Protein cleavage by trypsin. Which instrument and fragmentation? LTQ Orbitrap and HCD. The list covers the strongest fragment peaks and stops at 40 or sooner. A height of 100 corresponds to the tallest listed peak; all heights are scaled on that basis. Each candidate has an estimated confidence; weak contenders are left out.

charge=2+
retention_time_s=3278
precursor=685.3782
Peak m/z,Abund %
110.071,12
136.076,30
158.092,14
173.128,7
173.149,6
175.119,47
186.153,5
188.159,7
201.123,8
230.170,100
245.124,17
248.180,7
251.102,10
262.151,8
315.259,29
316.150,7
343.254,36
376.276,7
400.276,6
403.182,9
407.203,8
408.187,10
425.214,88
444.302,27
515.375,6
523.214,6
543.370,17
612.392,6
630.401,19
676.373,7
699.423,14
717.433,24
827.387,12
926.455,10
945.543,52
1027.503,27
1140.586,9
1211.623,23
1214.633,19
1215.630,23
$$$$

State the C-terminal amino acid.
R, that is, arginine.

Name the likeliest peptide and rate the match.
(+229.16)-LTVSSLDYSR, probability 0.99

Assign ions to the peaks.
[(175.119, "y1 +R"), (262.151, "y2 +S"), (425.214, "y3 +Y"), (827.387, "y7"), (926.455, "y8 +V"), (1027.503, "y9 +T"), (343.254, "b1 +(+229.16)-L"), (444.302, "b2 +T"), (543.370, "b3 +V"), (630.401, "b4 +S"), (717.433, "b5 +S"), (945.543, "b7 +LD"), (158.092, "y1-NH3"), (245.124, "y2-NH3"), (407.203, "y3-H2O"), (408.187, "y3-NH3"), (523.214, "y4-NH3"), (612.392, "b4-H2O"), (699.423, "b5-H2O"), (315.259, "a1"), (515.375, "a3"), (676.373, "precursor-H2O++"), (173.128, "internal-TV-CO"), (201.123, "internal-TV"), (251.102, "internal-YS"), (316.150, "internal-SLD"), (403.182, "internal-SSLD"), (136.076, "imm. Y"), (230.170, "tag ion")]